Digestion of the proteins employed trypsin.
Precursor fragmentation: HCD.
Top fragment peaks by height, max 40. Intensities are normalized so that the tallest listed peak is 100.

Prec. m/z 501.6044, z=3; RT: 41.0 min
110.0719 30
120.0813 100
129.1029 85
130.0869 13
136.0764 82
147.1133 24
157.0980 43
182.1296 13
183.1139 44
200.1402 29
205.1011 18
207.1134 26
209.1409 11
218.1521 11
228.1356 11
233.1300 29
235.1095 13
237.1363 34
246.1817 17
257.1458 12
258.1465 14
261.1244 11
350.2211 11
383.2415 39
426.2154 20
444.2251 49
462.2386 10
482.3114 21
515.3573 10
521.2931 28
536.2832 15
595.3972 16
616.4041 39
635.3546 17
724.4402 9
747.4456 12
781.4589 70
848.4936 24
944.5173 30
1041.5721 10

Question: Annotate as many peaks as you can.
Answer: 147.1133 = y1, 246.1817 = y2, 383.2415 = y3, 482.3114 = y4, 595.3972 = y5, 724.4402 = y6, 781.4589 = y7, 944.5173 = y8, 1041.5721 = y9, 521.2931 = y9²⁺, 228.1356 = b2, 462.2386 = b4, 129.1029 = y1-H2O, 130.0869 = y1-NH3, 444.2251 = b4-H2O, 200.1402 = a2, 207.1134 = internal FS-CO, 209.1409 = internal VH-CO, 233.1300 = internal PY-CO, 235.1095 = internal FS, 237.1363 = internal VH, 261.1244 = internal PY, 350.2211 = internal LVH, 110.0719 = imm H, 120.0813 = imm F, 136.0764 = imm Y

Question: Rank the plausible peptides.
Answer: QVFSPYGELVHVK
Conf.: near certain
Lower-ranked matches: -

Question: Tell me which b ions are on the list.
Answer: b2 and b4.

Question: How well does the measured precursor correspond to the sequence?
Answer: Calculated m/z 501.6049 implies an error of -1.0 ppm.

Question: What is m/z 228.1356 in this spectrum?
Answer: The signal at m/z 228.1356 corresponds to b2, namely the first 2 residues (QV), charge 1+.

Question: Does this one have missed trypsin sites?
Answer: Missed sites: 0.